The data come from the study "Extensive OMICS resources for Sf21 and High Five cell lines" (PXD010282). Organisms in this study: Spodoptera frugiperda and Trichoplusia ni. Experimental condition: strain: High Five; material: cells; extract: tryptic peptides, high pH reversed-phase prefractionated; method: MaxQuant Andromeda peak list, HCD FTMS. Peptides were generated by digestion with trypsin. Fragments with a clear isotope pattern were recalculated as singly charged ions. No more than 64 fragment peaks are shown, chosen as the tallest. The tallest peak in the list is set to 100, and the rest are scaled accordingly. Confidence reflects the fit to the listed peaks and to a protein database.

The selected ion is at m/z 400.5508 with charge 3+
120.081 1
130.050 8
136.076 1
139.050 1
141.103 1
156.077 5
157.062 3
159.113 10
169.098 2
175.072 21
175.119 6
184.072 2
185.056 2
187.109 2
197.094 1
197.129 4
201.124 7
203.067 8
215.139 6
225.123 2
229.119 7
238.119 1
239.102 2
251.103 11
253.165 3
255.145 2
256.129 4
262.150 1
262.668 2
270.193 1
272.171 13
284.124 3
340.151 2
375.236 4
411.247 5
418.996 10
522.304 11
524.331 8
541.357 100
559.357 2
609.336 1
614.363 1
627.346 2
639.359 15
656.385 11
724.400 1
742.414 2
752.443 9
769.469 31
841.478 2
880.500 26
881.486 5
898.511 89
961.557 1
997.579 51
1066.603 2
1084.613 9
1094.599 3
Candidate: DSVELDLRPR
How sure: 99%
Modifications: none | Formula: C50H86N16O18 | Precursor error: -0.0 ppm | Share of listed intensity explained: 82% | Backbone bonds with an ion: 8 of 9 | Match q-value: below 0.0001 | Neutral mass: 1198.631 Da
Ion assignments: 159.113: SV-CO internal; 169.098: SV-H2O internal; 175.072: a2; 175.119: y1; 185.056: b2-H2O; 187.109: SV internal; 201.124: VE-CO internal; 203.067: b2; 229.119: VE internal; 255.145: y2-NH3; 262.668: y4-NH3++; 270.193: LR internal; 272.171: y2; 284.124: b3-H2O; 411.247: y3-NH3; 524.331: y4-NH3; 541.357: y4; 639.359: y5-NH3; 656.385: y5; 752.443: y6-NH3; 769.469: y6; 880.500: y7-H2O; 881.486: y7-NH3; 898.511: y7; 997.579: y8; 1066.603: y9-H2O; 1084.613: y9